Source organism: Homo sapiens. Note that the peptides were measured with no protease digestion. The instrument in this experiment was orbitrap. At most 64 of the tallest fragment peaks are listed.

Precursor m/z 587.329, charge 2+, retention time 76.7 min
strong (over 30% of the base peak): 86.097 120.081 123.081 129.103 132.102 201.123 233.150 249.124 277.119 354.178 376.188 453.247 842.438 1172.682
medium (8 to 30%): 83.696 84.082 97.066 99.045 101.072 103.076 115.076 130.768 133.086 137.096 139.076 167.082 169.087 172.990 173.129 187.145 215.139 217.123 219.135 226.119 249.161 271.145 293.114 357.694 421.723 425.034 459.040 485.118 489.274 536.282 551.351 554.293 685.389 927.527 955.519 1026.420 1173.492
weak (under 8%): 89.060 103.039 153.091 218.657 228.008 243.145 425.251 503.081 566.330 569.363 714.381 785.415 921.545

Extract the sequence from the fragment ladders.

From precursor m/z 587.329 and charge 2+, the neutral mass comes to 1172.643 Da.

y series read C-terminus first; origin at water plus a proton (19.018):
y1 132.102: +113.084 = L/I
y2 233.150: +101.048 = T
y 685.389: +452.239 = an unresolved gap
How far from the last y ion to MH+? 488.26 = an unresolved gap

b ladder as read from the N-terminus, with a proton (1.007) as the base:
b2 277.119: +276.112 = possibly E + F (order not shown)
b3 376.188: +99.069 = V
b4 489.274: +113.086 = L/I
b6 714.381: +225.107 = possibly P + Q (order not shown)
b7 842.438: +128.057 = Q
Gap between the last b ion and the whole peptide (MH+, less water): 313.20 = an unresolved gap

Across the two ladders, b 842.438 to the complement of y 233.150: 99.07 = V

From these steps alone: {276.112}VL{225.107}QVTL. Leu and Ile weigh the same, so both are written L.

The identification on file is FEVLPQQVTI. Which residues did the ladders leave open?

Gap 276.112 -> FE (276.111)
Gap 225.107 -> PQ (225.111)
Whole peptide: calculated 1172.644 Da, measured 1172.643.

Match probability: 0.99
Identified fragments: 277.119 (b(2)) | 86.097 (imm. L/I) | 376.188 (b(3)) | 842.438 (b(7)) | 354.178 (int. PQQ) | 233.150 (y(2)) | 453.247 (int. PQQV) | 120.081 (imm. F) | 249.124 (a(2)) | 132.102 (y(1)) | 201.123 (int. VT) | 226.119 (int. PQ) | 685.389 (y(6)) | 489.274 (b(4)) | 101.072 (imm. Q) | 554.293 (int. PQQVT) | 173.129 (int. VT-CO) | 215.139 (y(2)-H2O) | 714.381 (b(6))